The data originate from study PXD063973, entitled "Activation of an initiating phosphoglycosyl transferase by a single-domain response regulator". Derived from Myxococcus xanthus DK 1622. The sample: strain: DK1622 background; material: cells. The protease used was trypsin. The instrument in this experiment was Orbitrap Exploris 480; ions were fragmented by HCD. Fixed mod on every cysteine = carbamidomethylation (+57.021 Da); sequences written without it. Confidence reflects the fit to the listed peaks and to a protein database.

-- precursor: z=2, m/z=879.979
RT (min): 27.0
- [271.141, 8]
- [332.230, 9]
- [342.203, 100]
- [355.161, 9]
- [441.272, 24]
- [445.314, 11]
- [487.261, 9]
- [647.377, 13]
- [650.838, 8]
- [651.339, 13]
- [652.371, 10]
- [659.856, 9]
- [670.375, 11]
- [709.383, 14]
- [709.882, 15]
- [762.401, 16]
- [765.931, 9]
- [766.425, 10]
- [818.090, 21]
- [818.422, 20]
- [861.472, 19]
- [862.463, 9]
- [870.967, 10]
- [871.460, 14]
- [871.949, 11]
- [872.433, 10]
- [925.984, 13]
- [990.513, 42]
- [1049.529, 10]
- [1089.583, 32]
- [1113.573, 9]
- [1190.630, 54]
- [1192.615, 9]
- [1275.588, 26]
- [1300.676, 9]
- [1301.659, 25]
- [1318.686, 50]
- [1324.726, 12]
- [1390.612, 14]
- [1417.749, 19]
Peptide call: DLLVQTVEVDSDLKGK (confidence 99%)
Formula: C76H131N19O28 | Theoretical neutral mass: 1757.9411 Da | From protein: Peptidase, S8A (Subtilisin) subfamily (MXAN_0653, Q1DEK2) | Protein positions: 567-582 | Neutral mass: 1757.943 Da
What each peak is:
332.230: y3
342.203: b3
441.272: b4
445.314: y4
647.377: y6
650.838: y12-H2O++
651.339: y12-NH3++
652.371: b6-H2O
670.375: b6
709.383: y13++
709.882: y13++ 13C
762.401: y7
765.931: y14++
861.472: y8
870.967: parent-H2O++
871.460: parent-NH3++
990.513: y9
1089.583: y10
1190.630: y11
1300.676: y12-H2O
1301.659: y12-NH3
1318.686: y12
1417.749: y13